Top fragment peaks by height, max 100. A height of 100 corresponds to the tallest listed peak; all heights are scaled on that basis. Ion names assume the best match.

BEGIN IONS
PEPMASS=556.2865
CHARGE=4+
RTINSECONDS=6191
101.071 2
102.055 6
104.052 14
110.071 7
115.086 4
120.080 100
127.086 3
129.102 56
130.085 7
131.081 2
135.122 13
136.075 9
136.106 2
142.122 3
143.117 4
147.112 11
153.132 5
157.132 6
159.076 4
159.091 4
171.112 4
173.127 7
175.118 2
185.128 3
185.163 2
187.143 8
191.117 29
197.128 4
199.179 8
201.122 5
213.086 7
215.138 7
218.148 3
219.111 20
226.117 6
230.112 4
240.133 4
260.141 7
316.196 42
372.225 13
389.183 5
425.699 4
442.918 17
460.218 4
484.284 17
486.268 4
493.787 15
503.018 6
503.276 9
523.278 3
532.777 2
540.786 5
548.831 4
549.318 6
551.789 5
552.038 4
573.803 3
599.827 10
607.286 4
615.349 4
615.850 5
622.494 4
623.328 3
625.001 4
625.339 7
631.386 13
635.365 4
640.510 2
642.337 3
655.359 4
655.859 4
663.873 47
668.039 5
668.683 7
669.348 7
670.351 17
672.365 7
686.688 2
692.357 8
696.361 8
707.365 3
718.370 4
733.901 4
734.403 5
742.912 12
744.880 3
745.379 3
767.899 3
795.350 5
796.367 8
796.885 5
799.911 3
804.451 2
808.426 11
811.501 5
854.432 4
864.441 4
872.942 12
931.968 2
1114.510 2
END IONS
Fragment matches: 147.112 [y1] | 131.081 [y2++] | 631.386 [y5] | 316.196 [y5++] | 372.225 [y9+++] | 615.349 [y10++] | 663.873 [y11++] | 442.918 [y11+++] | 742.912 [y13++] | 808.426 [y14++] | 872.942 [y15++] | 625.001 [y16+++] | 668.683 [y17+++] | 692.357 [y18+++] | 219.111 [b2] | 607.286 [b5] | 795.350 [b7] | 129.102 [y1-H2O] | 130.085 [y1-NH3] | 548.831 [y9-H2O++] | 549.318 [y9-NH3++] | 655.359 [y11-NH3++] | 733.901 [y13-H2O++] | 734.403 [y13-NH3++] | 799.911 [y14-NH3++] | 864.441 [y15-NH3++] | 191.117 [a2] | 551.789 [p-H2O++++] | 552.038 [p-NH3++++] | 159.076 [internal-GT] | 213.086 [internal-PD] | 260.141 [internal-MK] | 389.183 [internal-MKE] | 460.218 [internal-AMKE] | 484.284 [internal-DVRI] | 696.361 [internal-PDVRID] | 102.055 [imm E] | 104.052 [imm M] | 120.080 [imm F] | 615.850 [y10++ iso1] | 625.339 [y16+++ iso1] | 655.859 [y11-NH3++ iso1]
Top hit: FAMKEMGTPDVRIDTRLNK - confident
Molecular formula: C95H160N28O29S2
Precursor mass error: -8.0 ppm
Intensity explained: 65%
Backbone bonds with an ion: 13 of 18
Source protein: Large ribosomal subunit protein eL31 (RPL31, P62899)
Position in protein: 52-70
Measured neutral mass: 2221.117 Da
Residues whose order the peaks leave open: V11-D14, T15-L17

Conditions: organism=Homo sapiens. Protease: trypsin. Peptides were fragmented with HCD.